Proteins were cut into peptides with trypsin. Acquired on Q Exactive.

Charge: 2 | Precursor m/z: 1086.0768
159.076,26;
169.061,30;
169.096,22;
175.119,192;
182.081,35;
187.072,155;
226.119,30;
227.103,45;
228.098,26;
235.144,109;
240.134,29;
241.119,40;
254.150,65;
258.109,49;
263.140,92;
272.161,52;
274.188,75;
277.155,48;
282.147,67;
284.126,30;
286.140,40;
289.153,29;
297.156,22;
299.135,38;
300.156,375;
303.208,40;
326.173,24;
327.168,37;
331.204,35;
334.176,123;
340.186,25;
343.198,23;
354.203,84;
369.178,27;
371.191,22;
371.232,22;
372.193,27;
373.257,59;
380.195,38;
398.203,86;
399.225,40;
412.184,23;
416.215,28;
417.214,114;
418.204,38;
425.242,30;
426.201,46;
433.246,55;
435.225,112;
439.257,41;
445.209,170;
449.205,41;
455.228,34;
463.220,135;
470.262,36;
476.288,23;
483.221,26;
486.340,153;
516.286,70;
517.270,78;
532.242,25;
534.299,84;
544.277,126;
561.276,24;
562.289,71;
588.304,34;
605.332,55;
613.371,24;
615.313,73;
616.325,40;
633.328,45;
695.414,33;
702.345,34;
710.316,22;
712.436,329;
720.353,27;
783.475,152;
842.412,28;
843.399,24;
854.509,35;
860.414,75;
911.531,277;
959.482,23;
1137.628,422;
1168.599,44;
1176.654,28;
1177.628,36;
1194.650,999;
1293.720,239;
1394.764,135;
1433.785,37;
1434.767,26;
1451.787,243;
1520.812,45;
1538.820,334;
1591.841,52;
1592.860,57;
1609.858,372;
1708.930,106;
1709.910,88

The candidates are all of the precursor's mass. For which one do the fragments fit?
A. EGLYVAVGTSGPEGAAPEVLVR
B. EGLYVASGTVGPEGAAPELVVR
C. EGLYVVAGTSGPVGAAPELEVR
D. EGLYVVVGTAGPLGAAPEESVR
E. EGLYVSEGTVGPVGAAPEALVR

Option B, EGLYVASGTVGPEGAAPELVVR. Matched b and y ions stand at 17 for A, 22 for B, 10 for C, 8 for D and 8 for E.

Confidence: 99%
Assignments:
| m/z | ion |
|---|---|
| 159.076 | a2 |
| 169.061 | b2-H2O |
| 169.096 | internal-AP |
| 175.119 | y1 |
| 187.072 | b2 |
| 227.103 | internal-PE |
| 235.144 | internal-YV-CO |
| 240.134 | internal-AAP |
| 254.150 | internal-VGP |
| 258.109 | internal-EGA |
| 263.140 | internal-YV |
| 272.161 | a3 |
| 274.188 | y2 |
| 277.155 | internal-LY |
| 282.147 | b3-H2O |
| 284.126 | internal-GPE |
| 297.156 | internal-GAAP |
| 300.156 | b3 |
| 334.176 | internal-GLY |
| 340.186 | internal-PEL |
| 369.178 | internal-AAPE |
| 373.257 | y3 |
| 426.201 | internal-PEGAA |
| 433.246 | internal-GLYV |
| 435.225 | a4 |
| 439.257 | internal-PELV |
| 445.209 | b4-H2O |
| 463.220 | b4 |
| 486.340 | y4 |
| 544.277 | b5-H2O |
| 562.289 | b5 |
| 605.332 | a6 |
| 615.313 | b6-H2O |
| 633.328 | b6 |
| 695.414 | y6-NH3 |
| 702.345 | b7-H2O |
| 712.436 | y6 |
| 720.353 | b7 |
| 783.475 | y7 |
| 854.509 | y8 |
| 860.414 | b9-H2O |
| 911.531 | y9 |
| 959.482 | b10-H2O |
| 1137.628 | y11 |
| 1177.628 | y12-NH3 |
| 1194.650 | y12 |
| 1293.720 | y13 |
| 1394.764 | y14 |
| 1433.785 | y15-H2O |
| 1434.767 | y15-NH3 |
| 1451.787 | y15 |
| 1520.812 | y16-H2O |
| 1538.820 | y16 |
| 1591.841 | y17-H2O |
| 1609.858 | y17 |
| 1708.930 | y18 |